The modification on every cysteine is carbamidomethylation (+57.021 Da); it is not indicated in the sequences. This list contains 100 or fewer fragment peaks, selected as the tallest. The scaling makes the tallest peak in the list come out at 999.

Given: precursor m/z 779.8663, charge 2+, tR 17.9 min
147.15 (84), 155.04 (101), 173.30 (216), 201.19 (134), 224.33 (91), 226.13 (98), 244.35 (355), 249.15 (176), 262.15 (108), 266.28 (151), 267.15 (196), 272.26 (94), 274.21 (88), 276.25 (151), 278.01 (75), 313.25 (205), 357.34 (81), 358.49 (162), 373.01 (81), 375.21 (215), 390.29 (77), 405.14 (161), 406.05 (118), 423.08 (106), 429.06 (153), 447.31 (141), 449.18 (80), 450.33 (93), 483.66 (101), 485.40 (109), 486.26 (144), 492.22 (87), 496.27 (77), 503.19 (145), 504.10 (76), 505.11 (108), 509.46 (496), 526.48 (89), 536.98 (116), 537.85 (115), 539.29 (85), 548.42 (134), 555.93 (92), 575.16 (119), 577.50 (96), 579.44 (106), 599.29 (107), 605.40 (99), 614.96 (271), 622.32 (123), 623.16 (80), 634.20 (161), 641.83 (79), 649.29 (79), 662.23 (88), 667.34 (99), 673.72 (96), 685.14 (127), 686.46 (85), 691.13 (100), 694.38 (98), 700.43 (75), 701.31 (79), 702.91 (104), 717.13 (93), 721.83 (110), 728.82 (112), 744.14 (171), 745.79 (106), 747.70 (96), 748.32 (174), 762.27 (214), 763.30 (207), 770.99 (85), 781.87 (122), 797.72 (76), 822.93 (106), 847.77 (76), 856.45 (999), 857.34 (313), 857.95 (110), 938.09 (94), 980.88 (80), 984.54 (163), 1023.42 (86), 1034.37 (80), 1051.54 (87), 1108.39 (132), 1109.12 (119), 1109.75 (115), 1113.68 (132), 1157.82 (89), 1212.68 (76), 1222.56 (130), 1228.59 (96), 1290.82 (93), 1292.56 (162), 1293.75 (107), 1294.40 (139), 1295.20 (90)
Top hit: ATSADEQPHIGNYR (confidence 99%)
Theoretical neutral mass: 1557.7172 Da; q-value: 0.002; Protein match: Serine/threonine-protein kinase MARK2 (MARK2, Q7KZI7); Residues: 41-54; Precursor neutral mass: 1557.718 Da; Termini: one end was not made by the enzyme
Peak annotations: b2-H2O+ (155.04); b2+ (173.30); b4-H2O+ (313.25); y7++ (429.06); y4+ (509.46); b6+ (575.16); y5-NH3+ (605.40); y10++ (614.96); y5+ (622.32); b7-NH3+ (686.46); prec-H2O++ (770.99); y7+ (856.45); y7+ iso1 (857.34); y8+ (984.54); y9+ (1113.68); y10+ (1228.59)

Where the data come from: Organisms in this study: Homo sapiens and Human coronavirus OC43. Experimental condition: strain: HEK293; material: cells. Proteins were digested with trypsin. Spectra were acquired by HCD fragmentation; the instrument was Orbitrap Fusion Lumos. Fragment m/z values are accurate only to about 0.5.